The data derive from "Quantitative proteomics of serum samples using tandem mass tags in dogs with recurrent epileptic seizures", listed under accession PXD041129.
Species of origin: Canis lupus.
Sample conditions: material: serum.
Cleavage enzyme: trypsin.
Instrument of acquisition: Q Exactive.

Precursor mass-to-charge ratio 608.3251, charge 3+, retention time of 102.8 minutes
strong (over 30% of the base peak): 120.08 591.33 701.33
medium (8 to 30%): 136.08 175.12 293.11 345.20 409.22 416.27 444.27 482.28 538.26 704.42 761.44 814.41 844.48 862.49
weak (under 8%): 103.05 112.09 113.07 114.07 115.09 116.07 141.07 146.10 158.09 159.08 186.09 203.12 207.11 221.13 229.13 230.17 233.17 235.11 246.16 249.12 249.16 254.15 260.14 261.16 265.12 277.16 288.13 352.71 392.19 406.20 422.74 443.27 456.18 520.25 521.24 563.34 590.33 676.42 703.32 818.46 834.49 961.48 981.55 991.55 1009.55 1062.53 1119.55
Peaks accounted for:
ion	m/z
y1 +R	175.12
y2 +A	246.16
y3 +Y	409.22
y4 +E	538.26
y5 +Y	701.33
y6 +L	814.41
y7 +F	961.48
y8 +T	1062.53
y9 +G	1119.55
b1 +(tmt)-D	345.20
b2 +V	444.27
b3 +F	591.33
b4 +L	704.42
b5 +G	761.44
b6 +T	862.49
b7 +F	1009.55
y1-NH3	158.09
y2-NH3	229.13
y3-NH3	392.19
y4-H2O	520.25
b6-H2O	844.48
b7-H2O	991.55
a2	416.27
a3	563.34
a4	676.42
a6	834.49
a7	981.55
internal-GT-H2O	141.07
internal-GT	159.08
internal-YA-CO	207.11
internal-TF-CO	221.13
internal-YA	235.11
internal-TF	249.12
internal-LY-CO	249.16
internal-YE-CO	265.12
internal-LY	277.16
internal-YE	293.11
internal-LYE	406.20
internal-YEY	456.18
R-NH3 immonium	112.09
F immonium	120.08
Y immonium	136.08
intact tag	230.17
Candidate: (tmt)-DVFLGTFLYEYAR
How sure: 99%
Other contenders: none close
Precursor error: +1.7 ppm
Intensity explained: 88%
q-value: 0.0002
Species: Canis lupus